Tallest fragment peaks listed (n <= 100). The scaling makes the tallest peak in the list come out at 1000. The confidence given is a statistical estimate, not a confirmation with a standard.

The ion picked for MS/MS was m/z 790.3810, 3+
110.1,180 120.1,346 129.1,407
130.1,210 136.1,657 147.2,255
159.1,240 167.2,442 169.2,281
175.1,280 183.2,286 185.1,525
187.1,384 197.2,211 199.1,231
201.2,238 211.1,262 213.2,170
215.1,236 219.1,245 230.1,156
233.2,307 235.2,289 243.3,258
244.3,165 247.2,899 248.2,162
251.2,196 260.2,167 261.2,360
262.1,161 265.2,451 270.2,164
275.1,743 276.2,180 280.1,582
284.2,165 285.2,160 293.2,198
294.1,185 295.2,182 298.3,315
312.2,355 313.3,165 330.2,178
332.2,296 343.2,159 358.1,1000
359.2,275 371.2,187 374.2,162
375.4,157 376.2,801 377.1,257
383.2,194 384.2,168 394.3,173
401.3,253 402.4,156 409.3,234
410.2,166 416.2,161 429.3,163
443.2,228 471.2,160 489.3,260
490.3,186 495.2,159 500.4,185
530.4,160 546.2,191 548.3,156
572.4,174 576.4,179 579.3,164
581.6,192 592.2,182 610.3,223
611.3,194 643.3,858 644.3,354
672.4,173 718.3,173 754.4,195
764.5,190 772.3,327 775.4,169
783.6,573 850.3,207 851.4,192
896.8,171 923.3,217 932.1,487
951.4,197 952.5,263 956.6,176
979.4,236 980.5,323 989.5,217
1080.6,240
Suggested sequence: [Acetyl]-SYTLPSLPYAYDALEPHFDK
Assignment confidence: 0.99
PTMs: acetylation on the N-terminus
Chemical formula: C112H157N23O34
Precursor error: -2.2 ppm
Intensity explained: 29%
Bond coverage: 9 of 19
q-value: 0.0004
Annotation: 147.2 -> y_1 | 409.3 -> y_3 | 546.2 -> y_4 | 643.3 -> y_5 | 772.3 -> y_6 | 956.6 -> y_8 | 783.6 -> y_13^2 | 932.1 -> y_16^2 | 293.2 -> b_2 | 129.1 -> y_1-H2O | 275.1 -> b_2-H2O | 376.2 -> b_3-H2O | 489.3 -> b_4-H2O | 265.2 -> a_2 | 110.1 -> imm H | 120.1 -> imm F | 136.1 -> imm Y | 377.1 -> b_3-H2O iso1 | 644.3 -> y_5 iso1

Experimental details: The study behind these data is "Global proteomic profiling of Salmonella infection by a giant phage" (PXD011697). The sample under study is from Salmonella phage SPN3US. Sample details: material: cells; medium: M9CA medium with glucose. Cleavage enzyme: trypsin. Tandem mass spectra were obtained on Orbitrap Fusion Lumos. The fragment scans are low resolution (about ±0.5 m/z).